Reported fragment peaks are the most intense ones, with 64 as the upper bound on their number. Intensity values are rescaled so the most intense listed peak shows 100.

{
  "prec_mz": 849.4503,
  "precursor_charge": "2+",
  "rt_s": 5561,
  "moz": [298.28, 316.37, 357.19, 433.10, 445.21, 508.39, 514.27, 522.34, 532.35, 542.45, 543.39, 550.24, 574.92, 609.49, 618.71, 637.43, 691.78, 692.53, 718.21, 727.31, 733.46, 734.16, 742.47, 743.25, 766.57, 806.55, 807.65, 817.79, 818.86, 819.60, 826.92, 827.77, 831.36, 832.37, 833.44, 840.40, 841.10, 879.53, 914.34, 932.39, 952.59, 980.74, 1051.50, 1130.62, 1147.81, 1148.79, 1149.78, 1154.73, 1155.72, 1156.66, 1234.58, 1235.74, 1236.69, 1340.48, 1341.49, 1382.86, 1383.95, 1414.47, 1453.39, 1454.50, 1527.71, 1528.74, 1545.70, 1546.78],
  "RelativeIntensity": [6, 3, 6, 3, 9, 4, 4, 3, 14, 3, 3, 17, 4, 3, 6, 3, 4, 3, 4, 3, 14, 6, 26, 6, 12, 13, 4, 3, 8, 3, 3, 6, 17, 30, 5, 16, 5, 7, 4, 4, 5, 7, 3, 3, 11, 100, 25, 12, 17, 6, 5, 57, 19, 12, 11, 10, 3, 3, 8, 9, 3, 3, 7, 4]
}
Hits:
* DVTFSPATIEEELIK(+6) (confidence 99%)
Mods: a heavy SILAC label on K15 | Monoisotopic mass: 1696.8867 Da | Intensity explained: 56% | Backbone bonds with an ion: 9 of 14 | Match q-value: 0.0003 | Protein: Mesencephalic astrocyte-derived neurotrophic factor (Manf, Q9CXI5) | Species: Mus musculus
Interpreted peaks: 298.28 b3-18, 316.37 b3, 445.21 b4-18, 508.39 y4, 522.34 a5, 532.35 b5-18, 550.24 b5, 574.92 y10(2+), 637.43 y5, 733.46 y13-18(2+), 742.47 y13(2+), 766.57 y6, 819.60 b8, 840.40 parent-18(2+), 879.53 y7, 980.74 y8, 1148.79 y10, 1149.78 y10 isotope, 1235.74 y11, 1236.69 y11 isotope, 1382.86 y12, 1383.95 y12 isotope

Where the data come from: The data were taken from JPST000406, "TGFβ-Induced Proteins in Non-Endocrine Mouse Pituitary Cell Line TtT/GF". In terms of species, the sample is from Mus musculus. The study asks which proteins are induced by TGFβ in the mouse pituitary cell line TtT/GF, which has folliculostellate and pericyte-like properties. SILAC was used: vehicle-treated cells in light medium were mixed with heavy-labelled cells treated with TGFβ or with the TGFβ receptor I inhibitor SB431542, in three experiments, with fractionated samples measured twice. Sample details: strain: TtT/GF; material: cultured cells; silac mix: vehicle (light) and SB431542 TGFβ receptor I inhibitor (heavy); fraction: fraction 1. The digestion used trypsin. Recorded on LTQ Orbitrap. Expect fragment mass errors of up to 0.5 m/z.